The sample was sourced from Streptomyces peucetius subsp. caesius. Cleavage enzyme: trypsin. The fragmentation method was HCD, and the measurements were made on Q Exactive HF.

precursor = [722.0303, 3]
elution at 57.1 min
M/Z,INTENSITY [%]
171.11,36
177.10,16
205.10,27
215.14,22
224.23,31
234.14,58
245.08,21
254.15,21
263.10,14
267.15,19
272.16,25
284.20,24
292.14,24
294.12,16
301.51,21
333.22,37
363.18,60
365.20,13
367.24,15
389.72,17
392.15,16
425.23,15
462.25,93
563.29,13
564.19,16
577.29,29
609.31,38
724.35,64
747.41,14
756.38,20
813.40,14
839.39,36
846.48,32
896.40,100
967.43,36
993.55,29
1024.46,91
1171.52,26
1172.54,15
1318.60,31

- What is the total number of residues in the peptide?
  21 residues long.

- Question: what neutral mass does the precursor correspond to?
  Result 2163.069 Da; calc: (m/z − 1.00728) × 3.

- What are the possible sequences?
  - LGLTPGHAVFFGAGDFDEVSK [very strong]

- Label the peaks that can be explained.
  171.11 = b2, 177.10 = internal FG-CO, 205.10 = internal FG, 215.14 = internal LT, 234.14 = y2, 245.08 = internal DE, 254.15 = internal GLT-H2O, 263.10 = internal DF, 272.16 = internal GLT, 284.20 = b3, 292.14 = internal PGH, 333.22 = y3, 363.18 = internal PGHA, 367.24 = b4-H2O, 392.15 = internal FDE, 462.25 = y4, 577.29 = y5, 609.31 = internal PGHAVF, 724.35 = y6, 747.41 = b8, 813.40 = y15^2+, 839.39 = y7, 846.48 = b9, 896.40 = y8, 967.43 = y9, 993.55 = b10, 1024.46 = y10, 1171.52 = y11, 1318.60 = y12